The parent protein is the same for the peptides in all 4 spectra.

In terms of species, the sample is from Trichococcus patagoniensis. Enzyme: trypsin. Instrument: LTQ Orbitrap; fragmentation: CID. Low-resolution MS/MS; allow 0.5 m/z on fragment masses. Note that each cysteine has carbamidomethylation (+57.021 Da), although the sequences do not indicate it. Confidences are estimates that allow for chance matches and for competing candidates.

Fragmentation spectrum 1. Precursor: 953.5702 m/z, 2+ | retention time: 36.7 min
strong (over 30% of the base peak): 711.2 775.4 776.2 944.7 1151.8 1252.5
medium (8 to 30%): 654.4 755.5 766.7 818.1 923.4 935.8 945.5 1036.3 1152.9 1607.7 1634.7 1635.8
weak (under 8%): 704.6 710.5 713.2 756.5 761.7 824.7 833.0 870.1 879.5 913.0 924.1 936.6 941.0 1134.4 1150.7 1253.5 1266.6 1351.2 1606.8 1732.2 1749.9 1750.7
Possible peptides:
#1 KIDEIRPLASEVGLLPR, probability 0.99
Labelled peaks:
mz,ion
654.4,y6
711.2,y13^2
755.5,b6
756.5,b6+i
775.4,y14^2
818.1,b15^2
833.0,y15^2
923.4,y9-H2O
944.7,p-H2O^2
1036.3,b9
1151.8,y11
1152.9,y11+i
1252.5,b11
1253.5,b11+i
1606.8,a15
1634.7,b15
1635.8,b15+i
1732.2,b16

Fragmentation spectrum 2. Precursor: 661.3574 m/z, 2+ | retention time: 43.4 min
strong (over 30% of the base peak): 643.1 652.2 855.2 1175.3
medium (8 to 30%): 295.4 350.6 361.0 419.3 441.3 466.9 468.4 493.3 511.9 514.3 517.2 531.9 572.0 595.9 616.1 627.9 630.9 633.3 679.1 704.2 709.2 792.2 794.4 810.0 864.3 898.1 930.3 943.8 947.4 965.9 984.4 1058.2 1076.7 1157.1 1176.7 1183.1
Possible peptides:
#1 [-17.0265]-QIIEELTHEVK, probability 0.99
Labelled peaks:
mz,ion
466.9,b4
511.9,y4
652.2,p-H2O^2
709.2,b6
792.2,b7-H2O
810.0,b7
855.2,y7
930.3,b8-NH3
947.4,b8
984.4,y8
1058.2,b9-H2O
1175.3,b10

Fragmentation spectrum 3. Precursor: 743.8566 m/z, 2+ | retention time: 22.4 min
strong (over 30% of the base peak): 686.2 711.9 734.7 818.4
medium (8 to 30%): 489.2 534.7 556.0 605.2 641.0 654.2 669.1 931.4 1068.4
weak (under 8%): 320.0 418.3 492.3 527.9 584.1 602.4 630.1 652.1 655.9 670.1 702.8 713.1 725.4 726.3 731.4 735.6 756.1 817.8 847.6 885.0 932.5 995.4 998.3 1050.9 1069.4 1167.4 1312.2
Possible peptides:
#1 DGM[+15.9949]VHISELANER, probability 0.99
Labelled peaks:
mz,ion
320.0,b3
418.3,y3
489.2,y4
534.7,y9^2
556.0,b5
602.4,y5
669.1,b6
670.1,b6+i
686.2,y12^2
731.4,y6
734.7,p-H2O^2
756.1,b7
818.4,y7
931.4,y8
932.5,y8+i
998.3,b9
1068.4,y9
1167.4,y10

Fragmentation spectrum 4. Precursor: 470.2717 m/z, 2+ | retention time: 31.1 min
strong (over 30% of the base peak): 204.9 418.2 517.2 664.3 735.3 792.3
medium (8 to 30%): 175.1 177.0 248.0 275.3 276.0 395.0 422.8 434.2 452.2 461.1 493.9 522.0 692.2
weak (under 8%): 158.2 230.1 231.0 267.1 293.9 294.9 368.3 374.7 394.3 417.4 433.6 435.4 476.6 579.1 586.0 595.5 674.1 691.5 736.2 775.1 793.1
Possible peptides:
#1 FGAFVGITK, probability 0.99
Labelled peaks:
mz,ion
177.0,a2
204.9,b2
230.1,y2-H2O
231.0,y2-NH3
248.0,y2 or a3
276.0,b3
368.3,y7^2
395.0,a4
418.2,y4
461.1,p-H2O^2
517.2,y5
522.0,b5
579.1,b6
664.3,y6
674.1,b7-H2O
692.2,b7
735.3,y7
736.2,y7+i
792.3,y8

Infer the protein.
Polyribonucleotide nucleotidyltransferase (pnp, A0A2T5IRH4).

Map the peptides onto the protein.
KIDEIRPLASEVGLLPR (324-340), QIIEELTHEVK (614-624), FGAFVGITK (639-647), DGMVHISELANER (650-662).

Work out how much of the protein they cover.
The covered part amounts to 50 of 702 residues (7%).